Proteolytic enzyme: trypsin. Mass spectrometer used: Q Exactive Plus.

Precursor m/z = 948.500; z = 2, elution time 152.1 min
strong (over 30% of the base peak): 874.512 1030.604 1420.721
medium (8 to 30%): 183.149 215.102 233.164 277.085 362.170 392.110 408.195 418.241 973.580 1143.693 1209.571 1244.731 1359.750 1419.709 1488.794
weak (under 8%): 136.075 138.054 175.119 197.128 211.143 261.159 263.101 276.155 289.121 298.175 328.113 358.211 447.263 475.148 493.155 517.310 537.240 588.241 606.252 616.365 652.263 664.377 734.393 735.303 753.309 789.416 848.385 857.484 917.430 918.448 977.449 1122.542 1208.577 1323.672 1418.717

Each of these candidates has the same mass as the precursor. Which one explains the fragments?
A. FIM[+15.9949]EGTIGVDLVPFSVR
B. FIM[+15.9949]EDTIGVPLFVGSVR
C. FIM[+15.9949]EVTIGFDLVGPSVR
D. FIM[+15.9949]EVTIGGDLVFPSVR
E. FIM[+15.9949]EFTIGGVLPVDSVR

FIM[+15.9949]EDTIGVPLFVGSVR, labeled B. Matches among the b and y ions: 6 for A, 16 for B, 6 for C, 6 for D and 6 for E.

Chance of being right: 99%
What each peak is:
175.119	y1
418.241	y4
517.310	y5
664.377	y6
874.512	y8
973.580	y9
1030.604	y10
1143.693	y11
1244.731	y12
1359.750	y13
1488.794	y14
261.159	b2
408.195	b3
537.240	b4
652.263	b5
753.309	b6
857.484	y8-NH3
735.303	b6-H2O
848.385	b7-H2O
233.164	a2
183.149	internal PL-CO
197.128	internal VP
211.143	internal PL
277.085	internal M[+15.9949]E
358.211	internal PLF
392.110	internal M[+15.9949]ED
493.155	internal M[+15.9949]EDT